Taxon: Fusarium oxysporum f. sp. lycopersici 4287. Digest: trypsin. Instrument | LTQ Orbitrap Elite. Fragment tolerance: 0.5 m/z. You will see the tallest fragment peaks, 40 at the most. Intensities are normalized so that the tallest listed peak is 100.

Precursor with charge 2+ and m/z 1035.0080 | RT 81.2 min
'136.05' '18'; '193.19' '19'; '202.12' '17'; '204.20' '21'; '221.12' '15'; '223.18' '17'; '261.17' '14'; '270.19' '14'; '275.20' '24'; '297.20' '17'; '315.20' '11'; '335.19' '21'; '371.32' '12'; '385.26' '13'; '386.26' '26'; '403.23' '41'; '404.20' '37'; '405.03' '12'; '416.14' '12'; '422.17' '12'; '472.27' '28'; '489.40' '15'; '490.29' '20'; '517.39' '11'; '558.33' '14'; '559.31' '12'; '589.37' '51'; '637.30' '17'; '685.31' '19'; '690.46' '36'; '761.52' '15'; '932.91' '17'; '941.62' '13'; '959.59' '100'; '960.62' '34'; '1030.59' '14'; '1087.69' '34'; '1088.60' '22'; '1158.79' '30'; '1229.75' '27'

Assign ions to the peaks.
204.20 (y2 +GK) | 275.20 (y3 +A) | 403.23 (y4 +Q) | 589.37 (y5 +W) | 690.46 (y6 +T) | 761.52 (y7 +A) | 959.59 (y9 +PT) | 1030.59 (y10 +A) | 1087.69 (y11 +G) | 1158.79 (y12 +A) | 1229.75 (y13 +A) | 221.12 (b2 +GY) | 335.19 (b3 +N) | 422.17 (b4 +S) | 385.26 (y4-18) | 386.26 (y4-17) | 941.62 (y9-18) | 517.39 (b5-18) | 193.19 (a2) | 136.05 (Imm-Y) | 960.62 (y9 M+1) | 1088.60 (y11 M+1)

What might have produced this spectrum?
GYNSLFGTAAGAPTATWQAGK [99%]

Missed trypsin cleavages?
The peptide contains none.

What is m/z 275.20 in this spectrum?
m/z 275.20 is identified as y3, representing the last 3 residues (AGK), charge 1+.

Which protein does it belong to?
Spore coat protein SP96 (FOXG_16838, A0A0J9WAJ3), residues 60 to 80.